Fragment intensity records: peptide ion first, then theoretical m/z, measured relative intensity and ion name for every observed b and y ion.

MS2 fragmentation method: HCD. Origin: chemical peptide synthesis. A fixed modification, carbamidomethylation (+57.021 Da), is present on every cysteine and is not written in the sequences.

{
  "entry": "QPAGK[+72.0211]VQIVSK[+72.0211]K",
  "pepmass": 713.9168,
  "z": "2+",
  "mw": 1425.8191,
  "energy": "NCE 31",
  "productMz": [1201.7151,1130.6780,1073.6565,993.5728,873.5404,774.4720,653.3617,649.8876,646.4134,601.3611,554.2933,533.3293,434.2609,354.1772,347.2289,297.1557,226.1186,147.1128],
  "ab": [129,107,11,7,471,276,223,22,137,62,22,269,1000,404,592,172,238,896],
  "ann": ["y10","y9","y8","b9","y7","y6","b6","y11^2","y5","y10^2","b5","y4","y3","b4","y2","b3","b2","y1"]
}

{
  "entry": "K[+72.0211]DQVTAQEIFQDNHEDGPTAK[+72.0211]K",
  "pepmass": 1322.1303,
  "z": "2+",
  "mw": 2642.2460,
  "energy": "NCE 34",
  "productMz": [1800.8398,1558.7133,1411.6448,1283.5862,1168.5593,1054.5164,972.4633,917.4575,673.3879,644.3250,543.2773,444.2089,418.2660,347.2289,316.1503],
  "ab": [102,170,145,131,137,119,83,108,432,366,276,1000,110,345,516],
  "ann": ["y15","y13","y12","y11","y10","y9","b8","y8","y6","b5","b4","b3","y3","y2","b2"]
}

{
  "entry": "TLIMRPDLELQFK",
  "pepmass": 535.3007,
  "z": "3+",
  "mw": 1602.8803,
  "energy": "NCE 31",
  "productMz": [1145.6313,989.5302,940.5284,892.4775,827.4444,777.4505,751.9236,729.3947,695.3816,638.8395,573.3193,535.2892,495.2687,470.7679,459.2636,422.2398,414.2258,328.2231,294.1812,268.1656,215.1390,147.1128],
  "ab": [7,31,17,11,15,35,45,4,648,201,43,1000,26,13,2,51,15,20,174,3,247,148],
  "ann": ["y9","y8","b8","y7","b7","y6","y12^2","b12^2","y11^2","y10^2","y9^2","b9^2","y8^2","b8^2","b4","y3","b7^2","b3","y2","y4^2","b2","y1"]
}